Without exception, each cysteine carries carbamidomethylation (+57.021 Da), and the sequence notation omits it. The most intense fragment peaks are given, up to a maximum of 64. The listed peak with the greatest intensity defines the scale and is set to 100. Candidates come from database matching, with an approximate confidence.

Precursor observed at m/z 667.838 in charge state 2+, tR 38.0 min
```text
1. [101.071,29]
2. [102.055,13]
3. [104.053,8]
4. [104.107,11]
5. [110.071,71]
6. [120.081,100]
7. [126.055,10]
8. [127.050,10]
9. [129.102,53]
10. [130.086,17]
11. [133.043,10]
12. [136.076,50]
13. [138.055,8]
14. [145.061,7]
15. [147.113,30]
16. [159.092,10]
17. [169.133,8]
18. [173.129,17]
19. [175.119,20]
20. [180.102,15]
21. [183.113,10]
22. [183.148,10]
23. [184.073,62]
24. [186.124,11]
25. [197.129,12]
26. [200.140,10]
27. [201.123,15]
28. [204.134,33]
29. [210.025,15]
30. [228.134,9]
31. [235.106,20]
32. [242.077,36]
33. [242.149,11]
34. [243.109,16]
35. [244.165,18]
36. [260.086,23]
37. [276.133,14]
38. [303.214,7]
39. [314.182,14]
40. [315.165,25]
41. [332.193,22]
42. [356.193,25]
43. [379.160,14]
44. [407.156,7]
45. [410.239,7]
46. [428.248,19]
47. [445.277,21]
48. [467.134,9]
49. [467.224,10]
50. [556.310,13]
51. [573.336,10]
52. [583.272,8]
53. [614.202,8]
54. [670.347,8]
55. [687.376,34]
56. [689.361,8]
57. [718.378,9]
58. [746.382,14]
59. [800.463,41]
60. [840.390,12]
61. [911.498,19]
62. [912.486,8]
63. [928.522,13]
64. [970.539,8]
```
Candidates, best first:
1. GSDFQLNQLQGK (confidence 0.99)
Mods: none
Calculated monoisotopic mass: 1333.6626 Da
Explained intensity: 57%
Bond coverage: 10 of 11
Protein: Signal recognition particle receptor subunit beta (JEQ12_001804, A0A836AQP3)
Protein positions: 123-134
Protein's organism: Ovis aries
Neutral mass: 1333.661 Da
Order not shown by the fragments: G1-S2
Assignments: 101.071 -> immonium Q; 120.081 -> immonium F; 127.050 -> b2-H2O; 129.102 -> y1-H2O; 130.086 -> y1-NH3; 145.061 -> b2; 147.113 -> y1; 186.124 -> y2-H2O; 200.140 -> LN-CO internal; 204.134 -> y2; 228.134 -> LN internal; 242.077 -> b3-H2O; 242.149 -> QL internal; 243.109 -> NQ internal; 260.086 -> b3; 276.133 -> FQ internal; 314.182 -> y3-H2O; 315.165 -> y3-NH3; 332.193 -> y3; 356.193 -> QLN internal; 379.160 -> a4; 407.156 -> b4; 428.248 -> y4-NH3; 445.277 -> y4; 556.310 -> y5-NH3; 573.336 -> y5; 670.347 -> y6-NH3; 687.376 -> y6; 800.463 -> y7; 911.498 -> y8-NH3; 928.522 -> y8

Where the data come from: Sample: Ovis aries. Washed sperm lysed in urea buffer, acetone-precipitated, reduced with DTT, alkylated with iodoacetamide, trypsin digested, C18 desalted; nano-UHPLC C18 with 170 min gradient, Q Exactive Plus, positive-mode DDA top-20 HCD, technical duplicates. The sample: strain: hair sheep. The digesting enzyme was trypsin. Tandem mass spectra were obtained on Q Exactive Plus.